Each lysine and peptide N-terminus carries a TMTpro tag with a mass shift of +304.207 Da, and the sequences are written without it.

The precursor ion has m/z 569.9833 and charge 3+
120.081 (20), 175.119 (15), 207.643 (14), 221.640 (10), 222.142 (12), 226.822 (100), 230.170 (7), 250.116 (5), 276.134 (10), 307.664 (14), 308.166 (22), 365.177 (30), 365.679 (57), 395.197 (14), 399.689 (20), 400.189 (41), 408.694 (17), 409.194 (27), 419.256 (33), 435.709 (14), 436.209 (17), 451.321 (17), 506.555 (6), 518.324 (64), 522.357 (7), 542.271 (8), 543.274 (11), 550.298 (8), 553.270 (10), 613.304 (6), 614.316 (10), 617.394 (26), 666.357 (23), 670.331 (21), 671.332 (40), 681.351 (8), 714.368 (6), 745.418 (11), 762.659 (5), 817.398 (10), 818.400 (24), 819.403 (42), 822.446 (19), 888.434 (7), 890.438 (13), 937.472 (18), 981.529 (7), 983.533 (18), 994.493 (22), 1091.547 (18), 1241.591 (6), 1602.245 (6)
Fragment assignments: y1 at 175.119 | b1 at 419.256 | b2 at 518.324 | y5 at 553.270 | b3 at 617.394 | y6 at 666.357 | y8 at 822.446 | y9 at 937.472 | y10 at 994.493 | y11 at 1091.547
Proposed peptides:
  NVVPGDGVITGYGR 0.99
Mods: only the fixed ones
Chemical formula: C69[13C]7H123N19[15N]2O23
Precursor error: +0.3 ppm
Explained intensity: 25%
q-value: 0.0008
Measured neutral mass: 1706.928 Da
Residues the ladder does not order: G7-V8, T10-G13
Apparently also in the isolation window: HGDDSAFGAYFGR [z=3] - y4 at 542.271 | y5 at 613.304 | b3 at 614.316 | y6 at 670.331 | y7 at 817.398 | y8 at 888.434

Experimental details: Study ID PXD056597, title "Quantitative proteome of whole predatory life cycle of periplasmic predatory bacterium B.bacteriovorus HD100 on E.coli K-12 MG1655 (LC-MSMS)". The sample comes from Bdellovibrio bacteriovorus HD100. The sample: strain: HD100 and K-12 MG1655; material: cell pellet; genotype: wild type; medium: Ca/HEPES buffer. Cleaved with trypsin. Data were collected on Orbitrap Fusion Lumos.